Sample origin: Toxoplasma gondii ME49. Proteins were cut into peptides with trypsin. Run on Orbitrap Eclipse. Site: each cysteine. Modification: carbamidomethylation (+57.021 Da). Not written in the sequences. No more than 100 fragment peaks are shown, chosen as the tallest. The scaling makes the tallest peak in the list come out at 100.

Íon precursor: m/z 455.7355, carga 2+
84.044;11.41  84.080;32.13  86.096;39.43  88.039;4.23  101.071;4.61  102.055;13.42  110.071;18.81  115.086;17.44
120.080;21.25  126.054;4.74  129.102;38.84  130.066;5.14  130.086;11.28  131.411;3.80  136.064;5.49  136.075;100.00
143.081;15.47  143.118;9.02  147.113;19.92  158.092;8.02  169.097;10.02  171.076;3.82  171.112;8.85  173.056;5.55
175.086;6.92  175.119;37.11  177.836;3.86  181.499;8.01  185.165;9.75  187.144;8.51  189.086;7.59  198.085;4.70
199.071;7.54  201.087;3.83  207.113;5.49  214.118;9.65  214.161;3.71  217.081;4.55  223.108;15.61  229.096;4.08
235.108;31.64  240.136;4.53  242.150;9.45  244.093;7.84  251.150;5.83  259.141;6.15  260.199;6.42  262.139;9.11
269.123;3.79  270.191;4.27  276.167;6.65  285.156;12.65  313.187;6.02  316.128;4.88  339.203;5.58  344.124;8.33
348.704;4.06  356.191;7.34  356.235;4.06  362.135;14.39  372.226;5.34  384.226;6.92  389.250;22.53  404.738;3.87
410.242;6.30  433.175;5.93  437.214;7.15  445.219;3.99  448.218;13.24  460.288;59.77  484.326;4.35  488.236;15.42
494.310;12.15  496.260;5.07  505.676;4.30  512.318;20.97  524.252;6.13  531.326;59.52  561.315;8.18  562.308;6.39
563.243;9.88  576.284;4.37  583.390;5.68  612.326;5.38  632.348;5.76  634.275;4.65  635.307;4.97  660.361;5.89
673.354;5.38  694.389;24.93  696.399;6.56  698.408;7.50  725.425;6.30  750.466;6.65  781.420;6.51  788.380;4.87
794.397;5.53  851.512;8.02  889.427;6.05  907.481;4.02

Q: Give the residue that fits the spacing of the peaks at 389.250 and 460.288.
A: A gap of 71.038 fits alanine (A), residue mass 71.037.

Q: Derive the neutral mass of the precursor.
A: First m/z − 1.00728, then × 2: 909.456 Da.

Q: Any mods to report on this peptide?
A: No.

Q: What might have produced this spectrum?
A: ESYAALTR
How sure: 0.99

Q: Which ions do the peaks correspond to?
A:
mz,ion
84.044,Imm-E-H2O
86.096,Imm-L/I
102.055,a1
136.075,Imm-Y
158.092,y1-NH3
175.119,y1
189.086,a2
199.071,b2-H2O
217.081,b2
259.141,y2-NH3
276.167,y2
362.135,b3-H2O
372.226,y3-NH3
389.250,y3
433.175,b4-H2O
460.288,y4
531.326,y5
635.307,b6
694.389,y6
781.420,y7

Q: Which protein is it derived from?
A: Protein phosphatase 2C domain-containing protein (TGME49_201520, S8GES5), residues 192 to 199; the same sequence is also encoded elsewhere (other genes: 1).